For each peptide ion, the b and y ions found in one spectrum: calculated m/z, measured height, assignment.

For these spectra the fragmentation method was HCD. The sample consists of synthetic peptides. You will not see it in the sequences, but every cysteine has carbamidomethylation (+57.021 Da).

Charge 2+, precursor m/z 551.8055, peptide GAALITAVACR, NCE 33
129.066: 8 b_2
175.119: 6 y_1
200.103: 55 b_3
313.187: 41 b_4
335.150: 5 y_2
406.187: 14 y_3
426.271: 5 b_5
505.255: 20 y_4
527.319: 2 b_6
576.292: 29 y_5
677.340: 100 y_6
790.424: 51 y_7
903.508: 7 y_8
974.545: 2 y_9

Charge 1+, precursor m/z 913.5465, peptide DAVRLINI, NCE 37
187.071: 58 b_2
246.145: 12 y_2
286.140: 63 b_3
442.241: 77 b_4
555.325: 21 b_5
628.414: 7 y_5
668.409: 40 b_6
727.482: 6 y_6
782.452: 17 b_7
798.520: 100 y_7

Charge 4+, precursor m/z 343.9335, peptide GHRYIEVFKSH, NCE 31
156.077: 100 y_1
176.098: 7 b_3^2
186.106: 2 y_3^2
195.088: 19 b_2
243.109: 99 y_2
257.630: 13 b_4^2
259.640: 13 y_4^2
309.174: 5 y_5^2
314.172: 38 b_5^2
351.189: 18 b_3
371.204: 46 y_3
378.693: 96 b_6^2
393.549: 5 y_9^3
428.227: 13 b_7^2
439.235: 6 y_10^3
514.252: 20 b_4
518.272: 27 y_4
617.341: 4 y_5
627.336: 16 b_5
746.383: 2 y_6
756.379: 63 b_6
855.447: 8 b_7

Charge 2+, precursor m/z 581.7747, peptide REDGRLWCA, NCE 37
250.086: 66 y_2
286.151: 16 b_2
307.654: 43 b_5^2
364.196: 13 b_6^2
401.178: 79 b_3
436.165: 7 y_3
457.236: 20 b_7^2
458.199: 9 b_4
537.251: 16 b_8^2
614.300: 4 b_5
705.350: 2 y_5
727.385: 2 b_6
762.372: 100 y_6
877.398: 38 y_7
1006.441: 46 y_8

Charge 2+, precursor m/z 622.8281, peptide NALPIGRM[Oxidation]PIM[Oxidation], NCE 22
166.053: 5 y_1
186.087: 19 b_2
299.171: 77 b_3
376.190: 5 y_3
396.224: 2 b_4
473.746: 100 y_8^2
509.308: 1 b_5
530.288: 22 y_9^2
540.305: 2 b_10^2
736.348: 6 y_6
849.432: 2 y_7
869.466: 3 b_8
946.485: 87 y_8
1059.569: 1 y_9
1079.603: 3 b_10

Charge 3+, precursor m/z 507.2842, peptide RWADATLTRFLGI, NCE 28
132.102: 36 y_1
189.123: 47 y_2
302.207: 4 y_3
351.172: 5 b_6^2
410.258: 8 y_7^2
529.252: 28 b_4
536.288: 21 b_9^2
600.289: 41 b_5
605.377: 15 y_5
609.823: 27 b_10^2
666.365: 100 b_11^2
694.875: 84 b_12^2
701.337: 45 b_6
706.425: 86 y_6
814.421: 5 b_7
819.509: 34 y_7
920.556: 5 y_8

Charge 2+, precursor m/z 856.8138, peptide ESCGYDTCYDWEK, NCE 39
147.113: 60 y_1
217.082: 34 b_2
276.155: 63 y_2
377.113: 35 b_3
462.235: 100 y_3
577.262: 62 y_4
597.197: 15 b_5
740.325: 34 y_5
900.356: 23 y_6
1001.403: 20 y_7
1116.430: 17 y_8
1336.515: 6 y_10

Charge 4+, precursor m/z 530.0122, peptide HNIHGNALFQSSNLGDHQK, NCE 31
147.113: 8 y_1
206.619: 2 y_3^2
233.126: 3 y_6^3
251.630: 12 b_4^2
252.109: 5 b_2
275.171: 8 y_2
280.140: 6 b_5^2
292.643: 5 y_5^2
335.507: 2 b_9^3
337.162: 32 b_6^2
349.185: 8 y_6^2
365.193: 7 b_3
372.680: 100 b_7^2
378.193: 5 b_10^3
406.206: 7 y_7^2
407.204: 7 b_11^3
412.230: 19 y_3
420.870: 2 y_11^3
429.222: 88 b_8^2
449.723: 4 y_8^2
493.239: 8 y_9^2
502.252: 8 b_4
502.757: 51 b_9^2
511.923: 4 b_14^3
527.257: 7 y_4
539.266: 1 y_15^3
557.268: 5 y_10^2
559.274: 1 b_5
566.786: 42 b_10^2
584.279: 69 y_5
610.302: 16 b_11^2
630.802: 13 y_11^2
653.818: 5 b_12^2
673.316: 4 b_6
687.344: 4 y_12^2
697.363: 30 y_6
710.839: 11 b_13^2
744.354: 17 b_7
808.395: 3 y_15^2
811.406: 28 y_7
857.438: 30 b_8
898.438: 14 y_8
985.470: 17 y_9
1004.506: 14 b_9
1260.597: 1 y_11